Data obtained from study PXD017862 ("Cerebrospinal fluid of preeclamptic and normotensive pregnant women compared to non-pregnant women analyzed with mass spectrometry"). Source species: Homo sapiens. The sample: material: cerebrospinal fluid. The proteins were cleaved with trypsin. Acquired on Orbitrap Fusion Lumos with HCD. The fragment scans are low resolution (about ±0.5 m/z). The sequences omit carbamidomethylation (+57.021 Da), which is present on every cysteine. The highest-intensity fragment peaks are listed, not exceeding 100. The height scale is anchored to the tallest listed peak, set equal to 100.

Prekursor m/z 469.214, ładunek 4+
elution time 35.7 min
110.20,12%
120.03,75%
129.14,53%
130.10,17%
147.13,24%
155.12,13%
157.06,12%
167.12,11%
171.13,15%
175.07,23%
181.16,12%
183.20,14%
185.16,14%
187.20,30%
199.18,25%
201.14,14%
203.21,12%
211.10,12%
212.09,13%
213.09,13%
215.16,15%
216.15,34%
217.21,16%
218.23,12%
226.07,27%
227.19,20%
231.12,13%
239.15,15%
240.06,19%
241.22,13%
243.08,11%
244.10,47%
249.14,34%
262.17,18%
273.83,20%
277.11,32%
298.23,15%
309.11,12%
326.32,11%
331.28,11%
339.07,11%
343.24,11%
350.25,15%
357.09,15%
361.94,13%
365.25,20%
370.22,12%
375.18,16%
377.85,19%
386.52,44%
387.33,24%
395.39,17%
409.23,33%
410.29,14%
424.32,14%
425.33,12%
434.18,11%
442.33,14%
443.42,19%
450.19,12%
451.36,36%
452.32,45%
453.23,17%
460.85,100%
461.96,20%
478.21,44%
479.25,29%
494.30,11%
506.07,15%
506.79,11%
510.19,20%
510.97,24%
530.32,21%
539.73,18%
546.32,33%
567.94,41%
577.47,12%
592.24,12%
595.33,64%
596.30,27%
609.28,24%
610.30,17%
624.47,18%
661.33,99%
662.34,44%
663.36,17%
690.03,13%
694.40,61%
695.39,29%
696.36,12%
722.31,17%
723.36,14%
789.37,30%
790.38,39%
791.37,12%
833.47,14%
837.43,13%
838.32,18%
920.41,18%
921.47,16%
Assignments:
m/z 175.07: y1+ +R
m/z 262.17: y2+ +S
m/z 409.23: y3+ +F
m/z 546.32: y4+ +H
m/z 661.33: y5+ +D
m/z 789.37: y6+ +Q
m/z 920.41: y7+ +M
m/z 460.85: y7++
m/z 510.19: y8++ +V
m/z 567.94: y9++ +D
m/z 624.47: y10++ +L
m/z 690.03: y11++ +M
m/z 609.28: b5-H2O+
m/z 722.31: b6-H2O+
m/z 478.21: b8++ or b4-H2O+
m/z 110.20: Imm-H
m/z 120.03: Imm-F
m/z 662.34: y5+ isotope
Proposed peptides:
1) QQ(deam)THMLDVMQDHFSR - 85%
2) Q(deam)QTHMLDVMQDHFSR - 5%
These differ only in where the modification sits.
Elemental formula: C78H120N24O26S2; Theoretical neutral mass: 1872.8247 Da; Share of listed intensity explained: 29%; Cleavages seen: 11 of 14; Protein: Clusterin (CLU, P10909); Protein positions: 168-182; Species: Homo sapiens; Observed mass: 1872.827 Da; Order taken from the database: Q1-H4